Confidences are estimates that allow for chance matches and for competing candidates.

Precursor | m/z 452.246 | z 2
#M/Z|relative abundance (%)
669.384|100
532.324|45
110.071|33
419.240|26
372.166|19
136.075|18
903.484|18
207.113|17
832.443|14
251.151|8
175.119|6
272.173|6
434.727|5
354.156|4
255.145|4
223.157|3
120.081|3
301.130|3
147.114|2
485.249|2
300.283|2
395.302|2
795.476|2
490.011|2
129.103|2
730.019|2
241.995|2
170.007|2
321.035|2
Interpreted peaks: 175.119 is y1 +R | 272.173 is y2 +P | 419.240 is y3 +F | 532.324 is y4 +L | 669.384 is y5 +H | 832.443 is y6 +Y | 372.166 is b3 +AYH | 485.249 is b4 +L | 255.145 is y2-NH3 | 354.156 is b3-H2O | 207.113 is a2 | 903.484 is p | 223.157 is internal HL-CO | 251.151 is internal HL | 301.130 is internal YH | 110.071 is Imm-H | 120.081 is Imm-F | 136.075 is Imm-Y
Potential peptides:
#1 AYHLFPR | 99%
PTMs: none; Chemical formula: C44H62N12O9; Theoretical neutral mass: 902.4763 Da; Cleavages seen: 6 of 6; From protein: ATP-dependent RNA helicase DHX30 (DHX30, Q7L2E3); Taxon: Homo sapiens; Specificity: one end was not made by the enzyme

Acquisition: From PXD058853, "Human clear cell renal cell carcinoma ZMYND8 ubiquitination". This one is from Homo sapiens. The study asks how the ubiquitin ligase adaptor SPOP modifies ZMYND8 in clear cell renal cell carcinoma and drives mTOR inhibitor resistance. For this dataset, tagged ZMYND8 was co-expressed with ubiquitin and SPOP in 293T cells and immunopurified (anti-HA or anti-Flag) to map ubiquitination sites. Conditions of this sample: strain: HEK293T; material: cell lysate immunoprecipitate; genotype: overexpression of tagged ZMYND8, ubiquitin and SPOP. Protein cleavage by trypsin. Acquisition instrument: LTQ Orbitrap Elite. These are deconvoluted peaks, so an ion of higher charge, the precursor included, can appear at its 1+ m/z.